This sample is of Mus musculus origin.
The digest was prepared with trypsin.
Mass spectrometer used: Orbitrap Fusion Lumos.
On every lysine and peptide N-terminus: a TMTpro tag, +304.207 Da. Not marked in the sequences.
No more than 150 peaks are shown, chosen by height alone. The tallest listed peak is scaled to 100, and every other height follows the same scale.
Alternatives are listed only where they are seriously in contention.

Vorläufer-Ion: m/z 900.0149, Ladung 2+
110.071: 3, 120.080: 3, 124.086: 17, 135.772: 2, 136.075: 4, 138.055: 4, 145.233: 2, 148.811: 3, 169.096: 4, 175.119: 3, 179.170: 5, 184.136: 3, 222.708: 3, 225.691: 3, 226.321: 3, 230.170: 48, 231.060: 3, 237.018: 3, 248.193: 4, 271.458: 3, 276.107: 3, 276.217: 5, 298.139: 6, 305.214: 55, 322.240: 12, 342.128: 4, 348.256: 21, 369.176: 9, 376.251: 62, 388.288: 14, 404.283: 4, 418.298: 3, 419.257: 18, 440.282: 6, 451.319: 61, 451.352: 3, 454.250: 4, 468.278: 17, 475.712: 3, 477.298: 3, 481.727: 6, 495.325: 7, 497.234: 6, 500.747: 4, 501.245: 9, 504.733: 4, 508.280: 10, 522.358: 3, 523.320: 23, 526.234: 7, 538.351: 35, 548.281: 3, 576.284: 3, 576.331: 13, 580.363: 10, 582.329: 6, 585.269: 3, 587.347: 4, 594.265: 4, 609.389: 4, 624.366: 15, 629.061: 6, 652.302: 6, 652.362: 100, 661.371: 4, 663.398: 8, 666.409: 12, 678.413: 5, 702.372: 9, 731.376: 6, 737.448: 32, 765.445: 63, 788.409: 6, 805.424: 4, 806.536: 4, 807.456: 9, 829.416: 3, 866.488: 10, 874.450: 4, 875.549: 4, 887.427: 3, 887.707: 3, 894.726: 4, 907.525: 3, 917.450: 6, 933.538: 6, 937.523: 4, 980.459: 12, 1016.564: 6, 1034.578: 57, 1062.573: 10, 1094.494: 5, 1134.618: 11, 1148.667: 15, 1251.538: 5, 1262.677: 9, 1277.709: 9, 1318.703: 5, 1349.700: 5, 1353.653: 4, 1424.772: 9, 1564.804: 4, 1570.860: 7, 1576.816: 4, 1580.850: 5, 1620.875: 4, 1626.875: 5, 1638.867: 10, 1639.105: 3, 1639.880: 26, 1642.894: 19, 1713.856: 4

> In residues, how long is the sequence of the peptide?
The peptide is 11 residues long.

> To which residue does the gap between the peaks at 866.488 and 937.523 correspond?
Observed 71.035, residue mass 71.037, matched to alanine (A).

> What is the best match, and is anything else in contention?
AFELPAEAQSK (prob. 0.99)

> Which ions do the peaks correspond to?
{"652.362": "b3", "765.445": "b4", "376.251": "b1", "451.319": "y1", "1034.578": "y7", "305.214": "cleaved tag", "538.351": "y2", "737.448": "y4", "523.320": "b2", "348.256": "a1", "624.366": "a3", "666.409": "y3", "1062.573": "b7", "866.488": "y5", "369.176": "internal PAEA", "495.325": "a2", "933.538": "b6", "298.139": "internal PAE", "497.234": "internal PAEAQ", "1016.564": "y7-H2O", "937.523": "y6", "169.096": "internal PA", "120.080": "Imm-F"}

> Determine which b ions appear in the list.
b1, b2, b3, b4, b6 and b7.

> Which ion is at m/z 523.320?
The ion b2 gives the peak at m/z 523.320; it corresponds to the first 2 residues (AF), charge 1+.

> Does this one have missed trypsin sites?
None.

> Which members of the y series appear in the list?
y1, y2, y3, y4, y5, y6 and y7.